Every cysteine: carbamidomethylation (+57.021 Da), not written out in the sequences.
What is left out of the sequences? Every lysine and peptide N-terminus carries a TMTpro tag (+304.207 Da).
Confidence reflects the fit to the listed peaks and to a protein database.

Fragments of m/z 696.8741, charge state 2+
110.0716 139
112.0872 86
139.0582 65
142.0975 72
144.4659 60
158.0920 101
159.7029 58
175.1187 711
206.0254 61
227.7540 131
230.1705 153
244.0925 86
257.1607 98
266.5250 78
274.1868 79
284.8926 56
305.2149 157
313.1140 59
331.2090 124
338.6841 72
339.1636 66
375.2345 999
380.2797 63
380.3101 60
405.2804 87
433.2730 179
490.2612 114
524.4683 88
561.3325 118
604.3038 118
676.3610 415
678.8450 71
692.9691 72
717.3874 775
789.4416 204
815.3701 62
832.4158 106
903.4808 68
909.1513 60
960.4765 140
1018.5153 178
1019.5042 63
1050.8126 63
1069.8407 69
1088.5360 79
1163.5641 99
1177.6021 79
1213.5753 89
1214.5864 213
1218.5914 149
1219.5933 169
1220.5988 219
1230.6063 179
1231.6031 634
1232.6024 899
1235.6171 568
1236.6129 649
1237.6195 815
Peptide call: QQDINDTVR
Posterior probability: 99%
Other possibilities: none
Elemental formula: C51[13C]7H98N16[15N]2O21 | Calculated mass: 1391.7329 Da | Intensity explained: 41% | Backbone bonds with an ion: 8 of 8 | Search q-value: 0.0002 | Stretches of unproven order: none
Assigned peaks: 375.2345 [y3], 717.3874 [y6], 175.1187 [y1], 676.3610 [b3], 789.4416 [b4], 433.2730 [b1], 1018.5153 [b6], 305.2149 [cleaved tag], 960.4765 [y8], 561.3325 [b2], 604.3038 [y5], 490.2612 [y4], 832.4158 [y7], 158.0920 [y1-NH3], 257.1607 [y2-NH3], 405.2804 [a1], 112.0872 [imm(R-NH3)], 274.1868 [y2], 903.4808 [b5]

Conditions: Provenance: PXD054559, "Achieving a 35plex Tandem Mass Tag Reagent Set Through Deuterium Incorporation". The material is from Homo sapiens. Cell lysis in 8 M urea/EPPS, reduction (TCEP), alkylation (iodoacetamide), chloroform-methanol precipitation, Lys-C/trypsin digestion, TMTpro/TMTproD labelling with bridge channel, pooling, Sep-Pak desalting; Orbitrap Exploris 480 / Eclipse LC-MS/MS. Sample details: material: cells. Digested with trypsin. Fragmented by HCD.